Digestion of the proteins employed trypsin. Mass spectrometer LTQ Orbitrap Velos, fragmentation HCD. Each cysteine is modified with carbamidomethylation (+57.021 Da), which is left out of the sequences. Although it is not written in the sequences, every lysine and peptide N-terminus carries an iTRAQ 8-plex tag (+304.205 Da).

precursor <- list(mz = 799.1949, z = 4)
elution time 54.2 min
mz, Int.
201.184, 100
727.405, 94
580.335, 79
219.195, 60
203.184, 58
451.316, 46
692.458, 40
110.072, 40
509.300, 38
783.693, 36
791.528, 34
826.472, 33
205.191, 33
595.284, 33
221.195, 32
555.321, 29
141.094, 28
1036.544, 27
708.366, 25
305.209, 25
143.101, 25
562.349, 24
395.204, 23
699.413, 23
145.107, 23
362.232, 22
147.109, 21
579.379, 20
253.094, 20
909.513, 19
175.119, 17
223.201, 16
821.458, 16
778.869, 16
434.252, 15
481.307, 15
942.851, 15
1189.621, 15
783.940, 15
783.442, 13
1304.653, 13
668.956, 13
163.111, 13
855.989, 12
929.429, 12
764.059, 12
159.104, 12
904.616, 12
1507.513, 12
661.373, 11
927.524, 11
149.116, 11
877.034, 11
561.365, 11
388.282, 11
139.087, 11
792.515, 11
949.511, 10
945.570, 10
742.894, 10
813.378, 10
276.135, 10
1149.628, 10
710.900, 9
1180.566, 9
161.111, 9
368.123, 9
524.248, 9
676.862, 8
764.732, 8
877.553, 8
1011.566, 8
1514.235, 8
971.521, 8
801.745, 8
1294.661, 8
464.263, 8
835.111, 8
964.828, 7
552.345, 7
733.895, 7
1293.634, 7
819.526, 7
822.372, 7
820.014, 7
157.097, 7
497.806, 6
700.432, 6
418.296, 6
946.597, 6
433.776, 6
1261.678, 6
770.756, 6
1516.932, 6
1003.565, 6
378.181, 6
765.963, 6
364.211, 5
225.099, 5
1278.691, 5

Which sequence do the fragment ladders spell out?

The uncharged mass of the precursor at m/z 799.1949 (4+) is 3192.750 Da.

y ladder, starting at 19.018 for water plus a proton, read from the C-terminus:
y1 451.316: +432.298 = K(+304.21)
y2 579.379: +128.063 = Q
y3 692.458: +113.079 = L/I
y4 791.528: +99.070 = V
y5 904.616: +113.088 = L/I
From the last y ion to the whole peptide (MH+): 2289.14 = unidentified residues

b ladder as read from the N-terminus, with a proton (1.007) as the base:
b1 362.232: +361.225 = G with the terminal +304.21
b2 509.300: +147.068 = F
b3 580.335: +71.035 = A
b4 727.405: +147.070 = F
b5 826.472: +99.067 = V
b6 927.524: +101.052 = T
b8 1189.621: +262.097 = a gap that could be D + F, or M + M
b9 1304.653: +115.032 = D

b 1304.653 plus y 904.616 differs from the neutral mass plus two protons by 985.50 = unidentified residues

That gives GFAFVT[gap 262.097]D[gap 985.50]LVLQK; these steps do not settle the rest. Each L may be isoleucine.

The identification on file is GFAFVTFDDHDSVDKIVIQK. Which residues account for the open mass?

262.097 Da is FD, whose residues add up to 262.095.
985.50 Da is HDSVDK[iTRAQ8plex], whose residues add up to 985.514.
Whole peptide: calculated 3192.759 Da, measured 3192.750.

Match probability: 0.99
Identified fragments: 451.316 -> y1; 579.379 -> y2; 692.458 -> y3; 791.528 -> y4; 904.616 -> y5; 668.956 -> y6(2+); 819.526 -> y9(2+); 877.034 -> y10(2+); 945.570 -> y11(2+); 362.232 -> b1; 509.300 -> b2; 580.335 -> b3; 727.405 -> b4; 826.472 -> b5; 927.524 -> b6; 1189.621 -> b8; 1304.653 -> b9; 778.869 -> b11(2+); 822.372 -> b12(2+); 929.429 -> b14(2+); 764.059 -> b15(3+); 801.745 -> b16(3+); 561.365 -> y2-H2O; 909.513 -> b6-H2O; 813.378 -> b12-H2O(2+); 481.307 -> a2; 552.345 -> a3; 699.413 -> a4; 368.123 -> internal DDH; 110.072 -> immonium H; 305.209 -> cleaved tag; 820.014 -> y9(2+) isotope